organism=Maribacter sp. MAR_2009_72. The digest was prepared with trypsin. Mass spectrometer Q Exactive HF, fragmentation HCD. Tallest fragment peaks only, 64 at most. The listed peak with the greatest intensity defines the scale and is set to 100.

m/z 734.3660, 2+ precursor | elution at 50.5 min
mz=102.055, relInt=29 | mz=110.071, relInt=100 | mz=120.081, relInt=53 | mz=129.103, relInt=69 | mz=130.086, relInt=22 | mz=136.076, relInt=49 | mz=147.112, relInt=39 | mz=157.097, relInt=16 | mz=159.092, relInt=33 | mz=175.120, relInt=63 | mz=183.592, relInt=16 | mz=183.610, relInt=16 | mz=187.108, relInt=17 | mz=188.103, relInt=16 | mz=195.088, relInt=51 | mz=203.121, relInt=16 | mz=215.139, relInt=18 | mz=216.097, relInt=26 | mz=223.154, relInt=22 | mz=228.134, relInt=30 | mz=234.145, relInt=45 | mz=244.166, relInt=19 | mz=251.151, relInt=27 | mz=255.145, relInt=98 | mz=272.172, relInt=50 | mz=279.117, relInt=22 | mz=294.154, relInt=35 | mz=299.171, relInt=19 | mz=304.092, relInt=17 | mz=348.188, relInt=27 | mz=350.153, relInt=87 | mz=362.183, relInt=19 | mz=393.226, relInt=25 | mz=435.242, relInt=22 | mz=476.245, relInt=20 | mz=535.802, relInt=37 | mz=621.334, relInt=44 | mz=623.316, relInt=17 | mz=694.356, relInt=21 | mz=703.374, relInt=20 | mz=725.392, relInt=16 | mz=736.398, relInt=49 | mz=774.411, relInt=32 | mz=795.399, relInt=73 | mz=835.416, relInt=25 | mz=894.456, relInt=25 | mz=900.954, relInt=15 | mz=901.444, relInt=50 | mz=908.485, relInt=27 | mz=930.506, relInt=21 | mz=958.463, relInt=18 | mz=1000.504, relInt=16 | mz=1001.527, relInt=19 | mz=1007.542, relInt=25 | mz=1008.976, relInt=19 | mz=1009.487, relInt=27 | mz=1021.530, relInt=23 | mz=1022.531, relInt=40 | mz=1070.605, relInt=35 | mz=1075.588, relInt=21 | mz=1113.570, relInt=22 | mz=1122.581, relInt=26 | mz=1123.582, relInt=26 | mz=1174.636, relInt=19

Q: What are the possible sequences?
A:
#1 LNAM(ox)NITASDVFR (0.99)

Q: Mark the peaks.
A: 175.120 (y1), 623.316 (y5), 694.356 (y6), 795.399 (y7), 908.485 (y8), 1022.531 (y9), 228.134 (b2), 299.171 (b3), 120.081 (immonium F)
Likely also present: NTETGDLFIAETR (2+, m/z 733.86): 216.097 (b2), 476.245 (y4), 736.398 (y6), 1021.530 (y9), 1122.581 (y10)